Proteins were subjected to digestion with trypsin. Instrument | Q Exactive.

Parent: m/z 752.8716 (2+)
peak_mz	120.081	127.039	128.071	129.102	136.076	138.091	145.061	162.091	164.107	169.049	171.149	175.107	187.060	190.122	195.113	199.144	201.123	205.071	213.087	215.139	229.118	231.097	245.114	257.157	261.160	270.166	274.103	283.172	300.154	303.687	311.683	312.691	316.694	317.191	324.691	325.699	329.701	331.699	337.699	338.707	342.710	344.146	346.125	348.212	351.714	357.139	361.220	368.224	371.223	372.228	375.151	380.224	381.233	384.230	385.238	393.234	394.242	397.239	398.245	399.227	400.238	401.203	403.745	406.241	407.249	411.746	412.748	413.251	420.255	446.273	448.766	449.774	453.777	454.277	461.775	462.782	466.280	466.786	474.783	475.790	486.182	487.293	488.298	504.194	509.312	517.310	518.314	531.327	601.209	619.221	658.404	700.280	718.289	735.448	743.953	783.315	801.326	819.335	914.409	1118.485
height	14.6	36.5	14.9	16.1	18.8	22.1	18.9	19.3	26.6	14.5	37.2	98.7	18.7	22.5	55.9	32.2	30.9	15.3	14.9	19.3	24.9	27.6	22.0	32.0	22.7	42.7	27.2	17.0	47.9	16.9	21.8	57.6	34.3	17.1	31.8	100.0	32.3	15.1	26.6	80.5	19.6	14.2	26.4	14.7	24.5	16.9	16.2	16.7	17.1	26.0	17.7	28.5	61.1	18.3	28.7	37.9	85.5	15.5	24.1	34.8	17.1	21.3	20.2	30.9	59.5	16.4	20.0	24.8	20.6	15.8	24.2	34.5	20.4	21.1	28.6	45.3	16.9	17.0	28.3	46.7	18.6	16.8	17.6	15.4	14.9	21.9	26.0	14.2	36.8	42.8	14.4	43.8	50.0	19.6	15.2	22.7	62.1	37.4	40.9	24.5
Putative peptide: SGETEDVTIADIVVG, probability 0.99
Modified residues: none; Chemical formula: C63H105N15O27; Mass error: -1.2 ppm; Explained intensity: 19%; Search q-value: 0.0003; Observed mass: 1503.729 Da
Ions assigned: 145.061 [b2], 175.107 [y2], 274.103 [b3], 357.139 [b4-H2O], 375.151 [b4], 486.182 [b5-H2O], 504.194 [b5], 601.209 [b6-H2O], 619.221 [b6], 700.280 [b7-H2O], 718.289 [b7], 801.326 [b8-H2O], 819.335 [b8], 914.409 [b9-H2O], 1118.485 [b11]